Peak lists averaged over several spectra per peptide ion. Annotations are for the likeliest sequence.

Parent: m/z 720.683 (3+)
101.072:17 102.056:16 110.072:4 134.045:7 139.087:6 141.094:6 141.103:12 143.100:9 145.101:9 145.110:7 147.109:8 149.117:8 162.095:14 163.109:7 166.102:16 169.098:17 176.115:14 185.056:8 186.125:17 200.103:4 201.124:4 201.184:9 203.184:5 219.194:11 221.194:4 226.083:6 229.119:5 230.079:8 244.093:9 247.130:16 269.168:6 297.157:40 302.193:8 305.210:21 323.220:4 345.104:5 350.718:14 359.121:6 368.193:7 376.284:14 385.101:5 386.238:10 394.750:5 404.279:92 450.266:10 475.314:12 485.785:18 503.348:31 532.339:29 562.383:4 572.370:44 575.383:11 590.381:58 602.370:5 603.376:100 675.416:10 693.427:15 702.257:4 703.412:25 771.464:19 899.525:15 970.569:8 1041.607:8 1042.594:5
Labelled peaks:
  603.376 b4
  404.279 b1
  297.157 PAQ internal
  532.339 b3
  305.210 whole tag
  771.464 b6
  101.072 imm Q
  247.130 y2
  102.056 imm E
  899.525 b7
  376.284 a1
  475.314 b2
  575.383 a4
  970.569 b8
  1041.607 b9
  368.193 APAQ internal
  134.045 y1
  229.119 y2-H2O
  1042.594 b9+i
  200.103 AGA internal
First choice: (itraq8)-VAGAPAQAAGNNDLDN(deam)ELD (confidence 0.40) or (itraq8)-VAGAPAQAAGN(deam)NDLDNELD (confidence 0.30) or (itraq8)-VAGAPAQAAGNN(deam)DLDNELD (confidence 0.30)
Same sequence; the site is what is uncertain.
Source protein: PTS system mannose-specific EIIC component (manY, P69801)
Position in protein: 248-266
Organism: Escherichia coli

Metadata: Source organism: Escherichia coli. Fragmentation technique: HCD.